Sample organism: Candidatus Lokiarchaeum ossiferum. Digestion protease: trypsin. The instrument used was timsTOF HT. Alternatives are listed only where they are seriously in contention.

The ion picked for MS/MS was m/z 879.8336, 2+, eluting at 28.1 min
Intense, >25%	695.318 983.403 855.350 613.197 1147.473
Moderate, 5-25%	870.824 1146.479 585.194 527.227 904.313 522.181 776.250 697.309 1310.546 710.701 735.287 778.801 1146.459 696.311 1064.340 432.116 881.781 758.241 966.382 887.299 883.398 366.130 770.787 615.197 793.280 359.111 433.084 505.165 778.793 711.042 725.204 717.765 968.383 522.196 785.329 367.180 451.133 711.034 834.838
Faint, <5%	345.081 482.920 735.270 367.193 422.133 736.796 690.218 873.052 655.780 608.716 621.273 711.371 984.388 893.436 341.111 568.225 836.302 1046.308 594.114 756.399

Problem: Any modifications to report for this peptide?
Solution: Modified: yes (carbamidomethylation on C4, carbamidomethylation on C8 and carbamidomethylation on C11).

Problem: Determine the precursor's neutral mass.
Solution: Mass (neutral) 1757.653 Da, computed as (m/z − 1.00728) × 2.

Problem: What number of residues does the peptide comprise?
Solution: It contains 14 residues.

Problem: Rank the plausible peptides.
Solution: SDSC[Carbamidomethyl]YYQC[Carbamidomethyl]PAC[Carbamidomethyl]GYK - high

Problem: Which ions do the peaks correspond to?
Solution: [(695.318, "y(6)"), (983.403, "y(8)"), (855.350, "y(7)"), (613.197, "b(5)"), (870.824, "parent-H2O 2+"), (1146.479, "y(9)"), (585.194, "a(5)"), (527.227, "y(4)"), (904.313, "b(7)"), (776.250, "b(6)"), (735.287, "y(11) 2+"), (778.801, "y(12) 2+"), (1064.340, "b(8)"), (432.116, "b(4)-H2O"), (758.241, "b(6)-H2O"), (966.382, "y(8)-NH3"), (887.299, "b(7)-NH3"), (367.193, "y(3)"), (836.302, "y(13) 2+")]

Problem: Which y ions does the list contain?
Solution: y3, y4, y6, y7, y8, y9, y11, y12 and y13.

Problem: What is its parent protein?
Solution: Lysine--tRNA ligase (lysS, A0ABY6HSF0), residues 224 to 237.

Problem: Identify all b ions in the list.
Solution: b5, b6, b7 and b8.